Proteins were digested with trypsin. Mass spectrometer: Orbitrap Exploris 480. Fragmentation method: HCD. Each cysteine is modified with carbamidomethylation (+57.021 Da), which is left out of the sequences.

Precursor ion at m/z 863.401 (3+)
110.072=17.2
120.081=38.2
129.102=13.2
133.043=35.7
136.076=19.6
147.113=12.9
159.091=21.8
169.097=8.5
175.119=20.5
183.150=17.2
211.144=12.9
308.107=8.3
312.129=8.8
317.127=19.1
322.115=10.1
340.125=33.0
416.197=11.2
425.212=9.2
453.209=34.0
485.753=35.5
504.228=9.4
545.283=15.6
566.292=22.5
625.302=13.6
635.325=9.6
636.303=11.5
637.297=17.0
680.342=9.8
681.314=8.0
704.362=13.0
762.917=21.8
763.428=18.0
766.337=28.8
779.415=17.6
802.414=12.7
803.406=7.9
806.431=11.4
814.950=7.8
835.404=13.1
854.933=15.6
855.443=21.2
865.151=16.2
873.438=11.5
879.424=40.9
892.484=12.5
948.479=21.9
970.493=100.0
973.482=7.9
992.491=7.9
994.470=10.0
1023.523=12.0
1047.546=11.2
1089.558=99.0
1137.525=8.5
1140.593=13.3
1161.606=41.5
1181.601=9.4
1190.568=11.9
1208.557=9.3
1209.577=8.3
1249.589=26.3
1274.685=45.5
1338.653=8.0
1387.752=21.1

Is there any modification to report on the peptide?
No, none to report.

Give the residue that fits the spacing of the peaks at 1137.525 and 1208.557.
Observed difference: 71.032. Matching residue: alanine (A). Residue mass: 71.037.

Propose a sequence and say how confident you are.
FCTLLGGTTADAMCPILEFEADR
Conf.: very high
Competing matches: none in contention

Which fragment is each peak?
120.081 imm. F, 133.043 imm. C(cam), 175.119 y1, 308.107 b2, 504.228 b4-H2O, 545.283 y9(2+), 625.302 y10(2+), 635.325 b5, 637.297 y5, 766.337 y6, 879.424 y7, 992.491 y8, 1089.558 y9, 1137.525 b11, 1190.568 b12-H2O, 1208.557 b12, 1249.589 y10

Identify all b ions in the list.
b2, b5, b11 and b12.